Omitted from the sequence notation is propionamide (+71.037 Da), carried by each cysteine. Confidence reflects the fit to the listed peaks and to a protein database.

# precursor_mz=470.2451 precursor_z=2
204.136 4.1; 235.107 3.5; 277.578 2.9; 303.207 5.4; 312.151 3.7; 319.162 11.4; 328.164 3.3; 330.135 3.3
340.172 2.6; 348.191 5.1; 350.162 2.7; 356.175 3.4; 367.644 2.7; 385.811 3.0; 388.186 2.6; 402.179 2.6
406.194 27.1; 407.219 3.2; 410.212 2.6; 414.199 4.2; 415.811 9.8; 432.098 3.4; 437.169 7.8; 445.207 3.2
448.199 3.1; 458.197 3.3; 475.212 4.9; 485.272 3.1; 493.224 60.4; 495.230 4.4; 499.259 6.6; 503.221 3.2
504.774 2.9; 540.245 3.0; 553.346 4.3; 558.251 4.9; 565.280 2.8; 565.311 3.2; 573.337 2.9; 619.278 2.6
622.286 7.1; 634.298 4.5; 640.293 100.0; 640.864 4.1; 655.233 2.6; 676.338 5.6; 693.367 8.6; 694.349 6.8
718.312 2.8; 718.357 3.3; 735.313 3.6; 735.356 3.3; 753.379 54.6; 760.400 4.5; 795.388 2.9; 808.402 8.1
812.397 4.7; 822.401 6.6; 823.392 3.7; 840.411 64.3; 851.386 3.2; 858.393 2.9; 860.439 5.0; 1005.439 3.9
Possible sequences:
1. VSIFSSDGK	confident, 99%
Modifications: none
Calculated monoisotopic mass: 938.4709 Da
Precursor error: +5.0 ppm
Share of listed intensity explained: 65%
Bonds covered: 7 of 8
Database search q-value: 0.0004
Protein match: Tripartite motif-containing protein 2 (TRIM2, Q9C040)
Residues: 557-565
Species: Homo sapiens
Peptide ends: one end was not made by the enzyme
Residues the ladder does not order: G8-K9
Fragment matches: 204.136 -> y2; 235.107 -> int. FS; 319.162 -> y3; 348.191 -> int. SIF; 388.186 -> y4-H2O; 406.194 -> y4; 437.169 -> int. FSSD; 475.212 -> y5-H2O; 493.224 -> y5; 622.286 -> y6-H2O; 640.293 -> y6; 753.379 -> y7; 822.401 -> y8-H2O; 823.392 -> y8-NH3; 840.411 -> y8

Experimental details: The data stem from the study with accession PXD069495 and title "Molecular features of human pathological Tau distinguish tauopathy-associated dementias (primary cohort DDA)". Material from Homo sapiens was analysed. The sample: material: cerebral cortex; clinical group: chronic traumatic encephalopathy; extract: sarkosyl-insoluble fraction. Digestion: trypsin. These spectra were measured on timsTOF Pro.